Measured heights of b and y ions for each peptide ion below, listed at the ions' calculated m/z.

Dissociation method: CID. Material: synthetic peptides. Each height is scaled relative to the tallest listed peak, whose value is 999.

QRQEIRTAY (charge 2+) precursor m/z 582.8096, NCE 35
182.08 40 y1
253.12 50 y2
285.17 110 b2
354.17 30 y3
376.70 40 y6++
406.23 230 b6++
413.23 50 b3
440.73 20 y7++
456.75 100 b7++
492.27 579 b8++
510.27 140 y4
518.78 80 y8++
542.27 799 b4
623.35 999 y5
655.35 100 b5
752.39 90 y6
880.45 270 y7

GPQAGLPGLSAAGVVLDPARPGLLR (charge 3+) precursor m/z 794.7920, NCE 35
354.18 10 b4
411.20 20 b5
440.28 10 y8++
524.28 90 b6
752.95 20 y15++
853.01 20 y17++
879.55 30 y8
881.52 30 y18++
930.05 999 y19++
986.59 90 y20++
1015.10 270 y21++
1050.62 170 y22++
1114.65 30 y23++

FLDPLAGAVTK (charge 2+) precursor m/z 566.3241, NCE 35
248.16 30 y2
261.16 350 b2
347.23 20 y3
376.19 619 b3
378.73 70 y8++
418.27 30 y4
436.25 270 y9++
475.29 160 y5
492.79 30 y10++
546.32 80 y6
586.32 30 b5
657.36 100 b6
659.41 30 y7
714.38 20 b7
756.46 899 y8
785.42 20 b8
871.49 999 y9
884.49 30 b9
984.57 20 y10
985.54 20 b10

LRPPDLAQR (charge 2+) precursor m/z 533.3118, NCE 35
175.12 40 y1
270.19 290 b2
374.21 10 y3
382.23 10 b7++
398.72 230 y7++
446.26 20 b8++
476.77 20 y8++
487.30 649 y4
579.32 529 b5
602.33 40 y5
692.41 30 b6
699.38 30 y6
763.45 60 b7
796.43 999 y7
891.50 110 b8

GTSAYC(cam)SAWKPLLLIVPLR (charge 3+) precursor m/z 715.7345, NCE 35
246.11 20 b3
299.21 40 y5++
317.15 40 b4
355.75 70 y6++
385.26 340 y3
412.29 30 y7++
480.21 60 b5
484.32 889 y4
517.36 230 y9++
556.75 30 b10++
581.41 240 y10++
597.41 999 y5
605.27 30 b11++
640.24 90 b6
661.81 70 b12++
674.45 90 y11++
709.97 50 y12++
710.49 400 y6
727.27 20 b7
753.48 160 y13++
774.90 579 b14++
798.31 70 b8
823.58 240 y7
831.44 480 b15++
833.50 240 y14++
880.97 370 b16++
915.03 220 y15++
929.50 20 b17++
936.66 40 y8
950.55 80 y16++
984.39 220 b9
986.04 50 b18++
994.06 130 y17++
1033.71 160 y9
1112.48 130 b10
1322.62 30 b12
1347.89 20 y11
1435.70 20 b13

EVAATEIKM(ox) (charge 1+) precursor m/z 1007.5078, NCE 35
294.15 158 y2
300.16 11 b3
371.19 32 b4
407.23 358 y3
472.24 116 b5
536.27 95 y4
601.28 484 b6
637.32 263 y5
708.36 158 y6
714.37 999 b7
779.40 284 y7
842.46 620 b8
878.47 126 y8

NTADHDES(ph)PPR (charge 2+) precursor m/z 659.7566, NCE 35
216.10 60 b2
272.17 10 y2
333.14 20 y5++
369.22 999 y3
402.16 30 b4
459.18 20 y7++
516.69 70 y8++
524.17 10 b9++
536.22 80 y4
539.22 90 b5
552.21 150 y9++
602.74 619 y10++
654.25 40 b6
780.29 50 y6
783.29 80 b7
917.35 50 y7
950.29 20 b8
1032.38 70 y8
1103.42 50 y9